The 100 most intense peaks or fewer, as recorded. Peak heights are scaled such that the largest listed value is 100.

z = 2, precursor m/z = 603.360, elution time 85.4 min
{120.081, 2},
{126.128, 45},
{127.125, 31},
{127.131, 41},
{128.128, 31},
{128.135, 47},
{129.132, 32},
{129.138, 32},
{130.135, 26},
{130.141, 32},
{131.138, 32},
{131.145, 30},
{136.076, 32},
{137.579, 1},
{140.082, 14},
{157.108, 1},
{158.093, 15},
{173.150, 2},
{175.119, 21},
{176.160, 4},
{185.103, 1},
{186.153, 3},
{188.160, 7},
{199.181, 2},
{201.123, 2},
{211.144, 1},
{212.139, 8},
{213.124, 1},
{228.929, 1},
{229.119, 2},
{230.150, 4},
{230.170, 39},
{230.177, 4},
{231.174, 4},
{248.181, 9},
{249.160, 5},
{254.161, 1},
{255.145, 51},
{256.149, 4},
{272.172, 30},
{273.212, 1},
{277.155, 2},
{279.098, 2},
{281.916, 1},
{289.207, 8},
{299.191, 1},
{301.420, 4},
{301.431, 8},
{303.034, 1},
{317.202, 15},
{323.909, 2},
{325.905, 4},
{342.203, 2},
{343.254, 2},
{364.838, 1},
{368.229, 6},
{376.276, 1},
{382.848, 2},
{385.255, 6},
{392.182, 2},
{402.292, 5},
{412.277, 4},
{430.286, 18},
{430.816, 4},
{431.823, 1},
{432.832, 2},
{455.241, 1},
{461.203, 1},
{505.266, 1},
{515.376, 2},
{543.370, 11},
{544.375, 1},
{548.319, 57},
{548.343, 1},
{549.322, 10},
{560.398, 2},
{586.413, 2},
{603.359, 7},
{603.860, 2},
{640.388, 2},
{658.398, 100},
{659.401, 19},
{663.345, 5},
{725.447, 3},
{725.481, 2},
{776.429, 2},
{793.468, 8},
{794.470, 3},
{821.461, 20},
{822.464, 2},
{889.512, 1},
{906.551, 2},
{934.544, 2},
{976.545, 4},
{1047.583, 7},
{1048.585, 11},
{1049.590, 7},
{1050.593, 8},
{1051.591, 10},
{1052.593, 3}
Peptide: [+229.1629]-SLLDYLPR (near certain)
Modified residues: a TMT 6/10/11-plex tag on the N-terminus
Molecular formula: C53[13C]4H93N12[15N]O15
Calculated mass: 1204.7019 Da
Matched intensity: 85%
Cleavages seen: 7 of 7
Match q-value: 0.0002
Species: Mus musculus
Precursor neutral mass: 1204.705 Da
Residues the ladder does not order: none
What each peak is:
y1	175.119
y2	272.172
y3	385.255
y4	548.319
y5	663.345
y6	776.429
y7	889.512
b1	317.202
b2	430.286
b3	543.370
b4	658.398
b5	821.461
b6	934.544
y1-H2O	157.108
y1-NH3	158.093
y2-H2O	254.161
y2-NH3	255.145
y3-NH3	368.229
b2-H2O	412.277
b4-H2O	640.388
a1	289.207
a2	402.292
a3	515.376
a5	793.468
a6	906.551
p++	603.359
LD-CO internal	201.123
LP internal	211.144
LD internal	229.119
YL-CO internal	249.160
YL internal	277.155
DY internal	279.098
LLD internal	342.203
LDY internal	392.182
LLDY internal	505.266
immonium Y	136.076
tag ion	230.170
tag reporter	126.128
tag reporter	127.125
tag reporter	127.131
tag reporter	128.128
tag reporter	128.135
tag reporter	129.132
tag reporter	129.138
tag reporter	130.135
tag reporter	130.141
tag reporter	131.138
tag reporter	131.145
tag ion 13C	231.174
y2-NH3 13C	256.149
b3 13C	544.375
y4 13C	549.322
p++ 13C	603.860
b4 13C	659.401
a5 13C	794.470
b5 13C	822.464

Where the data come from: Origin (species): Mus musculus. The sample: run type: fraction series; material: hippocampus; time: 12 months of age; extract: RIPA-insoluble fraction (8 M urea, 2% SDS); tmt mix: wild type and N40K transgenic; fraction: 33. Peptides were generated by digestion with trypsin. Spectra were recorded on Q Exactive HF using HCD fragmentation.